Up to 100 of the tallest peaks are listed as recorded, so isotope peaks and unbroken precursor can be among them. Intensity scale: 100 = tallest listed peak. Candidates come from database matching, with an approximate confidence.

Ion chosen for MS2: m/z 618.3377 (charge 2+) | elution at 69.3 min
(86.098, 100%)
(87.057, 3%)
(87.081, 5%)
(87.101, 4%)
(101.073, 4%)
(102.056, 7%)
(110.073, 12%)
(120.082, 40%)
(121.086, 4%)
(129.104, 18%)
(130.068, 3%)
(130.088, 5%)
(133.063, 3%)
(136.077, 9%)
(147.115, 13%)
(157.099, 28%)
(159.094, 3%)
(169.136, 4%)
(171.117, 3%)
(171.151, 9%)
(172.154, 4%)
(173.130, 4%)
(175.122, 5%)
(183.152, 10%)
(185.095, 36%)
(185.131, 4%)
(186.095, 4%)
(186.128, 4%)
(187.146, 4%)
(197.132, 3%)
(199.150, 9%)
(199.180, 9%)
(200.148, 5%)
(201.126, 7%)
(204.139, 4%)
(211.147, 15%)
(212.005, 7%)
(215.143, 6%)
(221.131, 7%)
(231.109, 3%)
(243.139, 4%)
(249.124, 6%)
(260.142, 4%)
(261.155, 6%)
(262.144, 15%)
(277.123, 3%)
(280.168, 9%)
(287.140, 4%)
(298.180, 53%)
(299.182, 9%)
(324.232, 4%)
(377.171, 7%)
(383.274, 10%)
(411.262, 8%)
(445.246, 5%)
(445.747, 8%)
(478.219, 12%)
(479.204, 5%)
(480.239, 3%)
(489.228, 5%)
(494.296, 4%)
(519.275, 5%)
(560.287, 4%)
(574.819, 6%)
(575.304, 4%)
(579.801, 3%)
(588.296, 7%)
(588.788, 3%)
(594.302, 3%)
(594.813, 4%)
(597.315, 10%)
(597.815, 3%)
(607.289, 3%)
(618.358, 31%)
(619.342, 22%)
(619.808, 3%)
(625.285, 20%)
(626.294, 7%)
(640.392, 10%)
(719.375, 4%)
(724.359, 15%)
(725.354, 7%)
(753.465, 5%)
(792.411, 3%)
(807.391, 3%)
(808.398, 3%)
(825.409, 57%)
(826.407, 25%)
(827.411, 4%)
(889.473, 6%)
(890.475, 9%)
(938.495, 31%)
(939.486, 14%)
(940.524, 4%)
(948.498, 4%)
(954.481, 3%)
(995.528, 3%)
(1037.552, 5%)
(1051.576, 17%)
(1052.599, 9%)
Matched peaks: 147.12: y_1, 262.14: y_2, 377.17: y_3, 478.22: y_4, 625.29: y_5, 724.36: y_6, 825.41: y_7, 938.50: y_8, 1051.58: y_9, 574.82: y_10^2+, 185.10: b_2, 298.18: b_3, 411.26: b_4, 129.10: y_1-H2O, 130.09: y_1-NH3, 807.39: y_7-H2O, 280.17: b_3-H2O, 494.30: b_5-H2O, 157.10: a_2, 173.13: int TV-CO, 183.15: int PL-CO, 187.15: int IT-CO, 197.13: int IT-H2O, 201.13: int TV, 211.15: int PL, 215.14: int IT, 221.13: int FT-CO, 249.12: int FT, 324.23: int PLI, 86.10: immonium L/I, 120.08: immonium F, 87.10: immonium L/I iso1, 121.09: immonium F iso1, 299.18: b_3 iso1, 626.29: y_5 iso1, 808.40: y_7-H2O iso1, 826.41: y_7 iso1, 827.41: y_7 iso2
ID: SPLITVFTDDK [99%]
PTMs: none; Calculated monoisotopic mass: 1234.6445 Da; Precursor mass error: +13.2 ppm; Bond coverage: 10 of 10; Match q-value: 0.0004; Precursor neutral mass: 1234.661 Da; Cleavage: one end was not made by the enzyme; Order not shown by the fragments: none

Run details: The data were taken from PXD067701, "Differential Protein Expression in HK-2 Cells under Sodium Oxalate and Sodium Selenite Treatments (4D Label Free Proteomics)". The sample analysed here came from Homo sapiens. Conditions of this sample: strain: HK-2; material: cells; treatment: sodium oxalate. The enzyme used for digestion was trypsin. Acquisition: HCD on Q Exactive.